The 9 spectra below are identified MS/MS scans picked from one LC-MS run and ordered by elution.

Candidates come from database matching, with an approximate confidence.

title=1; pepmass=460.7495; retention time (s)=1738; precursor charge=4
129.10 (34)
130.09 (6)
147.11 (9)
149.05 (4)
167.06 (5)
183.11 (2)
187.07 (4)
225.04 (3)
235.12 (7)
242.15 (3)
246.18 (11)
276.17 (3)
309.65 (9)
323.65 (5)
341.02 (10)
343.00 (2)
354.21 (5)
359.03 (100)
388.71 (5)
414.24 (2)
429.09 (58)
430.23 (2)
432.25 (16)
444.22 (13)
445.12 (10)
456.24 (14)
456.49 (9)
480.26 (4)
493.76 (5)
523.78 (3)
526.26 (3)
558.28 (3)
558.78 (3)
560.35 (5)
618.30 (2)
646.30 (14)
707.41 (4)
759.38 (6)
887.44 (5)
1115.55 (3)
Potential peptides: {"EGDKPHLQVEFKGEVK": "probable"}
Assigned peaks: y1-H2O+ at 129.10, y1-NH3+ at 130.09, y1+ at 147.11, b2+ at 187.07, y2+ at 246.18, b6-H2O++ at 323.65, y6++ at 354.21, y4-H2O+ at 414.24, y4+ at 432.25, b8-H2O++ at 444.22, prec-H2O++++ at 456.24, prec-NH3++++ at 456.49, b9-H2O++ at 493.76, y9-NH3++ at 523.78, b10-H2O++ at 558.28, b10-H2O++ isotope at 558.78, y5+ at 560.35, b6-H2O+ at 646.30, y6+ at 707.41, b7-H2O+ at 759.38, b8-H2O+ at 887.44, b10-H2O+ at 1115.55

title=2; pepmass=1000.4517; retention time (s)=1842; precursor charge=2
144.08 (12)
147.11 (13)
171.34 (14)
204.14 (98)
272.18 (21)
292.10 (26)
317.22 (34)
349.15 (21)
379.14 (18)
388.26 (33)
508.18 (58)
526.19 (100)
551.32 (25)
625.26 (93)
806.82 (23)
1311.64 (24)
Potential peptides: {"GDHSEVSNQM(+15.99)YANYAIGK": "probable"}
Assigned peaks: y1+ at 147.11, y2+ at 204.14, b3-H2O+ at 292.10, y3+ at 317.22, internal YAN at 349.15, b4-H2O+ at 379.14, y4+ at 388.26, b5-H2O+ at 508.18, b5+ at 526.19, y5+ at 551.32, b6+ at 625.26, b14++ at 806.82, y12-CH4SO+ at 1311.64

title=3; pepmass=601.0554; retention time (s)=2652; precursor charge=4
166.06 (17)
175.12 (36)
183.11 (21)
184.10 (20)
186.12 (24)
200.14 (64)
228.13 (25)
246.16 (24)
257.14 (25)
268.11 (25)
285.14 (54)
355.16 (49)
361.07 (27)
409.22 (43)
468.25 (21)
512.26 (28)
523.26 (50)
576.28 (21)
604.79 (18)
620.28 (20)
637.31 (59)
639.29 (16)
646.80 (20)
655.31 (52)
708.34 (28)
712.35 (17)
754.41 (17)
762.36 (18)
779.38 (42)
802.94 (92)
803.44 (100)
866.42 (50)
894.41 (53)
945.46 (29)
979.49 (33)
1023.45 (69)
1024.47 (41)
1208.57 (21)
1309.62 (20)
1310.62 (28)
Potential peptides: {"NLFHPEQLITGKEDAANNYAR": "confident"}
Assigned peaks: y1+ at 175.12, internal GK at 186.12, a2+ at 200.14, b2+ at 228.13, y2+ at 246.16, internal FH-CO at 257.14, internal FH at 285.14, internal PEQ at 355.16, y3+ at 409.22, internal PEQL at 468.25, b4+ at 512.26, y4+ at 523.26, y10++ at 576.28, y11++ at 604.79, y5-NH3+ at 620.28, y5+ at 637.31, y12-NH3++ at 646.80, y12++ at 655.31, y6+ at 708.34, y7-NH3+ at 762.36, y7+ at 779.38, b7+ at 866.42, y8+ at 894.41, b8+ at 979.49, y9+ at 1023.45, y11+ at 1208.57, y12+ at 1309.62, y12+ isotope at 1310.62

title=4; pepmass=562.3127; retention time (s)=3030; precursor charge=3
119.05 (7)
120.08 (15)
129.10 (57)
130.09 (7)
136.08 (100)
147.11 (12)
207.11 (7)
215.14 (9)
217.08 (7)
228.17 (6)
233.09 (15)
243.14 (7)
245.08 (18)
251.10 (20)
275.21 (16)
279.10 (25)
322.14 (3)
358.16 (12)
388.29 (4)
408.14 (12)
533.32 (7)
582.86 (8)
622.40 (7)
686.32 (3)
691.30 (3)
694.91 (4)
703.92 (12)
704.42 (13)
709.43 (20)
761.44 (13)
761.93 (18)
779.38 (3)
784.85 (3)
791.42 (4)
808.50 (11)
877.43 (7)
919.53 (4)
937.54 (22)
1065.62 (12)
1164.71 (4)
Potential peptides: {"YDEIVKEVSSFIKK": "confident"}
Assigned peaks: immonium F at 120.08, y1-H2O+ at 129.10, y1-NH3+ at 130.09, immonium Y at 136.08, y1+ at 147.11, internal EI-CO at 215.14, internal DE-CO at 217.08, internal VK at 228.17, internal EI at 243.14, internal DE at 245.08, a2+ at 251.10, y2+ at 275.21, b2+ at 279.10, internal SSF at 322.14, internal DEI at 358.16, y3+ at 388.29, b3+ at 408.14, y9++ at 533.32, y10++ at 582.86, y5+ at 622.40, y12-H2O++ at 694.91, y12++ at 703.92, y12++ isotope at 704.42, y6+ at 709.43, y13++ at 761.44, y13++ isotope at 761.93, y7+ at 808.50, b7+ at 877.43, y8-H2O+ at 919.53, y8+ at 937.54, y9+ at 1065.62, y10+ at 1164.71

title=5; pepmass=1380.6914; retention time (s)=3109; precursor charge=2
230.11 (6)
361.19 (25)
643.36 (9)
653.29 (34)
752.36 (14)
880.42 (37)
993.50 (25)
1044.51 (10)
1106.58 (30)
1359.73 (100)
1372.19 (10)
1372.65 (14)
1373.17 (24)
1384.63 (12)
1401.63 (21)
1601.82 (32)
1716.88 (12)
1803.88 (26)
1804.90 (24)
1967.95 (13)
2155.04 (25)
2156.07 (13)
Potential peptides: {"KTQTFSTYSDNQPGVLIQVYEGER": "probable"}
Assigned peaks: internal TQ at 230.11, y3+ at 361.19, y5+ at 653.29, y6+ at 752.36, y7+ at 880.42, y8+ at 993.50, b9+ at 1044.51, y9+ at 1106.58, y12+ at 1359.73, b12+ at 1401.63, y14+ at 1601.82, y15+ at 1716.88, y16+ at 1803.88, y19+ at 2155.04

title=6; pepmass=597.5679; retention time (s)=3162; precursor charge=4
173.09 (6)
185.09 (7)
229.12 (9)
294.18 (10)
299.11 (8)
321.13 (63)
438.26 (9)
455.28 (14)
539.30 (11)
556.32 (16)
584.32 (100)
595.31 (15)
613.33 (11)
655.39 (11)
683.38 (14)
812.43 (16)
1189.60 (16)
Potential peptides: {"RIGQEVEATTLGDEFKGYVFK": "probable"}
Assigned peaks: internal AT at 173.09, internal EV at 229.12, y2+ at 294.18, b4+ at 455.28, y4-NH3+ at 539.30, y4+ at 556.32, b5+ at 584.32, y10++ at 595.31, y5+ at 613.33, a6+ at 655.39, b6+ at 683.38, b7+ at 812.43, y10+ at 1189.60

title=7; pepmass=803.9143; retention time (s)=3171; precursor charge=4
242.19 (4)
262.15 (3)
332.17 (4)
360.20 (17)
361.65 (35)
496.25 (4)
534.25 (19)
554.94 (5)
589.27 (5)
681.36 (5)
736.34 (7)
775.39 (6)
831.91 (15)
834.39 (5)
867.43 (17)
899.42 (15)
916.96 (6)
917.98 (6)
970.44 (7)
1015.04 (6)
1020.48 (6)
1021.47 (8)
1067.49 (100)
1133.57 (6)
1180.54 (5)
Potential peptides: {"MKETAESYLGKPVNNAVITVPAYFNDGQR": "probable"}
Assigned peaks: y3+ at 360.20, internal PVNNA at 496.25, y9++ at 534.25, b15+++ at 554.94, y5+ at 589.27, y6+ at 736.34, b15++ at 831.91, b16++ at 867.43, y7+ at 899.42, b17++ at 916.96, y8+ at 970.44, b19-H2O++ at 1015.04, y9+ at 1067.49

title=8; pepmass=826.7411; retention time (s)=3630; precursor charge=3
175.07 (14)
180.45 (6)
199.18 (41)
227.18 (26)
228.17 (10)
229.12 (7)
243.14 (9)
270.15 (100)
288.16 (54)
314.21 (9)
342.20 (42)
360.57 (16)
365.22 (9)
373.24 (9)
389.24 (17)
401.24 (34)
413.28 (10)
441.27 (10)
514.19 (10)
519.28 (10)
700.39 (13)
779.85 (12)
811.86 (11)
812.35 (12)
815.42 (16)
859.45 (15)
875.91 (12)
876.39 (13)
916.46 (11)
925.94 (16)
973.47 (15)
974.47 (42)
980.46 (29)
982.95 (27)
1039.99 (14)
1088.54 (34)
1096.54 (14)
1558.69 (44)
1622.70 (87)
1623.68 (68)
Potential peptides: {"SSILLDVKPWDDETDM(+15.99)VELEK": "probable"}
Assigned peaks: b2+ at 175.07, internal IL-CO at 199.18, internal IL at 227.18, internal VK at 228.17, internal LD at 229.12, b3-H2O+ at 270.15, b3+ at 288.16, internal SIL at 314.21, internal LLD at 342.20, a4+ at 373.24, y3+ at 389.24, b4+ at 401.24, internal LLDV at 441.27, y6-CH4SO+ at 700.39, y13++ at 811.86, y7-CH4SO+ at 815.42, y14++ at 875.91, y8-CH4SO+ at 916.46, y8+ at 980.46, y16++ at 982.95, y13-CH4SO+ at 1558.69, y13+ at 1622.70

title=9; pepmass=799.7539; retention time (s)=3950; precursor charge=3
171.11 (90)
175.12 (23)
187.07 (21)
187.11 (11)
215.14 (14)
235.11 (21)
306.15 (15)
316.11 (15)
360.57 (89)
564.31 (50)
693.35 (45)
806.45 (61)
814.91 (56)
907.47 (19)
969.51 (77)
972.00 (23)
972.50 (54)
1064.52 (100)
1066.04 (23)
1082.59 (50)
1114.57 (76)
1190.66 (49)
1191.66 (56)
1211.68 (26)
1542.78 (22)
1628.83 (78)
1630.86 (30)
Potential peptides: {"AVVGEEALSSEDKLYLEFLER": "probable"}
Assigned peaks: b2+ at 171.11, y1+ at 175.12, internal GE at 187.07, internal GEE at 316.11, y4+ at 564.31, y5+ at 693.35, y6+ at 806.45, y13++ at 814.91, y7+ at 969.51, y18++ at 1064.52, y8+ at 1082.59, y13+ at 1628.83

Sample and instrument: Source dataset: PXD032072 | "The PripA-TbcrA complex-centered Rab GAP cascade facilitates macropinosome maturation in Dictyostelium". Organism(s): Dictyostelium discoideum. Anti-GFP immunoprecipitation from cell lysates, SDS-PAGE, lane cut into three slices, in-gel trypsin digestion; Easy-nLC1000 C18 120 min gradient, Q Exactive top-15 DDA HCD. The digest was prepared with trypsin. Instrument used: Q Exactive. Fragmentation used: HCD.